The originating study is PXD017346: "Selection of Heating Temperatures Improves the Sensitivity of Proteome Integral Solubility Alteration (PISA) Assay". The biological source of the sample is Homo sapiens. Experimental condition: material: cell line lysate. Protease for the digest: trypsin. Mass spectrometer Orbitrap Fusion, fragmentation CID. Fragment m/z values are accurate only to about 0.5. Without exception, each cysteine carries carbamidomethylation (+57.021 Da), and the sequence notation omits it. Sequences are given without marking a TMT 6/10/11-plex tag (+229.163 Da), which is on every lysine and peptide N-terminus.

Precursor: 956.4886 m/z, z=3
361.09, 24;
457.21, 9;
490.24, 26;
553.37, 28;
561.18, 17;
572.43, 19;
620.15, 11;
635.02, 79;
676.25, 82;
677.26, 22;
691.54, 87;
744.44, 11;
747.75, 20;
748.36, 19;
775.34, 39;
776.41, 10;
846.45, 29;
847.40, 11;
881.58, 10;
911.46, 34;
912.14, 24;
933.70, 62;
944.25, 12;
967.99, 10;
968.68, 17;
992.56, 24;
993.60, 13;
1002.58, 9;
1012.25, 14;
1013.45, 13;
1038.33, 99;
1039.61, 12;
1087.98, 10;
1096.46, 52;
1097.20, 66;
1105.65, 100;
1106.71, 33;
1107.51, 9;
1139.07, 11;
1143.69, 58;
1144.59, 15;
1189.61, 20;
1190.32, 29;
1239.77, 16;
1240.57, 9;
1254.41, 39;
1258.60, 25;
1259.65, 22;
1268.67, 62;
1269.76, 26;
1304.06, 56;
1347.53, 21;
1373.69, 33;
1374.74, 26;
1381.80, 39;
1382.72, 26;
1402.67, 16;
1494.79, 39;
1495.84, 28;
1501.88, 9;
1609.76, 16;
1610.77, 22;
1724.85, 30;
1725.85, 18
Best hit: AVYQDADIYLLDDPLSAVDAEVSR
Estimated confidence: very high
Modified residues: only the fixed ones
Chemical formula: C124[13C]4H200N29[15N]O44
Monoisotopic mass: 2866.4439 Da
Backbone bonds with an ion: 18 of 23
Protein: ATP-binding cassette sub-family C member 4 (ABCC4, O15439)
Protein positions: 548-571
Identified fragments: y3 (361.09) | y4 (490.24) | y5 (561.18) | y11++ (572.43) | b9++ (635.02) | y6 (676.25) | y6 isotope (677.26) | b4 (691.54) | y7 (775.34) | y7 isotope (776.41) | y8 (846.45) | y8 isotope (847.40) | b14++ (911.46) | y9 (933.70) | b15++ (967.99) | b7 (992.56) | b7 isotope (993.60) | b16-H2O++ (1002.58) | b17-H2O++ (1038.33) | b18++ (1096.46) | b8 (1105.65) | b8 isotope (1106.71) | y11 (1143.69) | y11 isotope (1144.59) | b20++ (1189.61) | b21++ (1254.41) | y12 (1258.60) | y12 isotope (1259.65) | b9 (1268.67) | b9 isotope (1269.76) | b22++ (1304.06) | b23++ (1347.53) | y13 (1373.69) | y13 isotope (1374.74) | b10 (1381.80) | b10 isotope (1382.72) | b11 (1494.79) | b11 isotope (1495.84) | b12 (1609.76) | b13 (1724.85) | b13 isotope (1725.85)